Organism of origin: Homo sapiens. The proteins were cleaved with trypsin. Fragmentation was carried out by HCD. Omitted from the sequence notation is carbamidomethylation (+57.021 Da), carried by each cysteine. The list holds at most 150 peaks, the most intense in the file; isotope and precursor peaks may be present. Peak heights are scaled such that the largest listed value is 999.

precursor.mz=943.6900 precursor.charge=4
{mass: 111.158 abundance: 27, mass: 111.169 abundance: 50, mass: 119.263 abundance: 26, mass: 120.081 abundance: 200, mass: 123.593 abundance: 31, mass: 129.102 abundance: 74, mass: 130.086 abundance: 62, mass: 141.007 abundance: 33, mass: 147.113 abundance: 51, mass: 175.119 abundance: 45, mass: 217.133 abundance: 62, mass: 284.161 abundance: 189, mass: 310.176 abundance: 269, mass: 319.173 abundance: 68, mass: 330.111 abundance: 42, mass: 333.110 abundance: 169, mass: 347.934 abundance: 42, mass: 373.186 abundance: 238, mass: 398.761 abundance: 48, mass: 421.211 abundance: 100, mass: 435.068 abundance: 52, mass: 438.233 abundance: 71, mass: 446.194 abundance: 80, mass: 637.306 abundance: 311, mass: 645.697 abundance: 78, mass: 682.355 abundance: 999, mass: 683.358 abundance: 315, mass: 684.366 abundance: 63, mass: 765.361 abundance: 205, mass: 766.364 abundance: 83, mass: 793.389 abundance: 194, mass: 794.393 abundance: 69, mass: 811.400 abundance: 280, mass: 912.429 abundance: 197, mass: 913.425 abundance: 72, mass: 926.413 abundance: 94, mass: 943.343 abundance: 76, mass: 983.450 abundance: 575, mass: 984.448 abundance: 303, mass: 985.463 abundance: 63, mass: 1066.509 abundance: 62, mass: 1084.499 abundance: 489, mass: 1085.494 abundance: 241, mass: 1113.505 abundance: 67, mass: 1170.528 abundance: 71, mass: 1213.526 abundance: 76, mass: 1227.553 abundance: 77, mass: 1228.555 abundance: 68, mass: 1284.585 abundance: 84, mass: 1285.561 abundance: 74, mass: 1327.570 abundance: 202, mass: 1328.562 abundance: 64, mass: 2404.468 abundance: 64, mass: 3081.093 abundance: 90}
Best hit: (carb)-RPSANCDPFSVTEALIRTCLLNETGDEPFQYK
Reliability: 90%
Not ruled out: n/a
Elemental formula: C162H251N45O55S2; Calculated monoisotopic mass: 3770.7669 Da; Explained intensity: 64%; Protein: Glutamine synthetase (GLUL, P15104); Protein positions: 341-372; Taxon: Homo sapiens; Observed mass: 3770.731 Da
Marked peaks: 120.08 immonium F, 129.10 y1-H2O, 130.09 y1-NH3, 147.11 y1, 310.18 y2, 373.19 internal PFQ, 421.21 y3-NH3, 438.23 y3, 682.36 y5, 683.36 y5 isotope, 684.37 y5 2nd isotope, 793.39 y6-H2O, 794.39 y6-H2O isotope, 811.40 y6, 926.41 y7, 983.45 y8, 984.45 y8 isotope, 1084.50 y9, 1085.49 y9 isotope, 1213.53 y10, 1327.57 y11